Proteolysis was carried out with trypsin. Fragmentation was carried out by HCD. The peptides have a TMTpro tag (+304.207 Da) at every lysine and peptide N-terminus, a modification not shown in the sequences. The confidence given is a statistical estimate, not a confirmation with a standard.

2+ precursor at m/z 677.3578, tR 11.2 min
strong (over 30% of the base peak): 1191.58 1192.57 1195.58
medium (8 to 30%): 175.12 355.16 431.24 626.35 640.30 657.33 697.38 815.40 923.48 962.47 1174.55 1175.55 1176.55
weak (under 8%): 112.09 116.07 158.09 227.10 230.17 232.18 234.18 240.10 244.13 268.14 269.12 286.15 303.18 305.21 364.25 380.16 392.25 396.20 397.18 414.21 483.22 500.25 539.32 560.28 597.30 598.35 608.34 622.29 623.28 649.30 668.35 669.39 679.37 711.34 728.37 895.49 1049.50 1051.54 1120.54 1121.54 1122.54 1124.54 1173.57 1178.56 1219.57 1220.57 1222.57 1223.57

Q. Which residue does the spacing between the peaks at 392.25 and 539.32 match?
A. The gap equals 147.07 and corresponds to phenylalanine (F), which has a residue mass of 147.07.

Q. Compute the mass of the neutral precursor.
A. In daltons, 1352.701, from (m/z − 1.00728) × 2.

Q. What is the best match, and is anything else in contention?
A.
  SFSAPEQQR	99%

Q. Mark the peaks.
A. 112.09 is immonium R-17; 158.09 is y1-17; 175.12 is y1; 286.15 is y2-17; 303.18 is y2; 305.21 is cleaved tag; 355.16 is internal PEQ; 364.25 is a1; 392.25 is b1; 414.21 is y3-17; 431.24 is y3; 483.22 is internal PEQQ; 539.32 is b2; 560.28 is y4; 598.35 is a3; 608.34 is b3-18; 626.35 is b3; 640.30 is y5-17; 657.33 is y5; 668.35 is prec-18^2+; 669.39 is a4; 679.37 is b4-18; 697.38 is b4; 711.34 is y6-17; 728.37 is y6; 815.40 is y7; 895.49 is a6; 923.48 is b6; 962.47 is y8; 1051.54 is b7

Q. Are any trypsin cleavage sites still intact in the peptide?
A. No missed cleavages.

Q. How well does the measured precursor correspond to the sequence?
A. Calculated m/z 677.3577 implies an error of +0.1 ppm.

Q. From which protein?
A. Catalase (Cat, P24270), residues 408 to 416.